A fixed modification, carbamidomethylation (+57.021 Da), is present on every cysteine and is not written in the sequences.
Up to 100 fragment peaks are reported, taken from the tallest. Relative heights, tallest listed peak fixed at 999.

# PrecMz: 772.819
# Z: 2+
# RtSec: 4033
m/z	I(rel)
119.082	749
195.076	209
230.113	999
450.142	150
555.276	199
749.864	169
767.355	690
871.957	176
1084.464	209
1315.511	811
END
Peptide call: TQEIACNDGFDM(+15.99)K [0.60]
Precursor neutral mass: 1543.623 Da
Identified fragments: b2 at 230.113, y11 at 1315.511

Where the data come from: Organism: Caenorhabditis elegans. Recorded for this sample: material: whole animals, neuronal proteins labelled by TurboID; genotype: pan-neuronal pkc-1(A160E) gain of function; pan-neuronal TurboID; time: young adult; extract: streptavidin-enriched proteins, total peptides. Protease used: trypsin. Fragmentation was carried out by HCD, with Q Exactive HF as the instrument.